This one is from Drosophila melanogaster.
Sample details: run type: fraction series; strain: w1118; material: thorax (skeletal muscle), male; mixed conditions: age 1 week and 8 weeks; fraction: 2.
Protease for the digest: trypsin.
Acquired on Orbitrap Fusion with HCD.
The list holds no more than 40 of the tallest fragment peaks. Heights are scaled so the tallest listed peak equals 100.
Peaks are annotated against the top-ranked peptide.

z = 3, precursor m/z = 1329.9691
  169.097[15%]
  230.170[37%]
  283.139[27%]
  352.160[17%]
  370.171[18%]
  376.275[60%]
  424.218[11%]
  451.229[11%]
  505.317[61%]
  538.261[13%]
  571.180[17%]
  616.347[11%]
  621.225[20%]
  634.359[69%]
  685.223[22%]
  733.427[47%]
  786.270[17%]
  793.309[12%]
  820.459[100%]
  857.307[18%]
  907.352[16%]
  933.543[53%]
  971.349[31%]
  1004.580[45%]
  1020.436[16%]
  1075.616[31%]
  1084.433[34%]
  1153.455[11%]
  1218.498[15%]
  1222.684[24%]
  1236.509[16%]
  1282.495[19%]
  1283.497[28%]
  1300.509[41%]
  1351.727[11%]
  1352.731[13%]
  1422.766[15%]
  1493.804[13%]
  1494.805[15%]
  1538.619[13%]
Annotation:
- 376.275: y1 +K[+229.1629]
- 505.317: y2 +E
- 634.359: y3 +E
- 733.427: y4 +V
- 820.459: y5 +S
- 933.543: y6 +L
- 1004.580: y7 +A
- 1075.616: y8 +A
- 1222.684: y9 +F
- 1351.727: y10 +E
- 1422.766: y11 +A
- 1493.804: y12 +A
- 571.180: b4
- 685.223: b5 +N
- 786.270: b6 +T
- 857.307: b7 +A
- 971.349: b8 +N
- 1084.433: b9 +L
- 1300.509: b11 +SE
- 616.347: y3-H2O
- 621.225: b5-CH4SO
- 793.309: b7-CH4SO
- 907.352: b8-CH4SO
- 1020.436: b9-CH4SO
- 1153.455: b10-H2O
- 1236.509: b11-CH4SO
- 1282.495: b11-H2O
- 169.097: int. PA
- 283.139: int. PAN
- 370.171: int. SPAN
- 424.218: int. PASPA
- 538.261: int. PASPAN
- 230.170: whole tag
- 1283.497: b11-H2O isotope
- 1352.731: y10 isotope
- 1494.805: y12 isotope
Peptide: [+42.0106]-M[+15.9949]EDHNTANLSEPASPANSVASAEIAAEFAALSVEEK[+229.1629]
Conf.: 0.98
Modified residues: acetylation on the N-terminus, oxidation on M1 and a TMT 6/10/11-plex tag on K36
Formula: C166[13C]4H268N43[15N]O64S
Calculated monoisotopic mass: 3986.8894 Da
Backbone bonds with an ion: 19 of 35
Neutral mass: 3986.885 Da
Residues the ladder does not order: M1-H4, S10-E11, P12-I24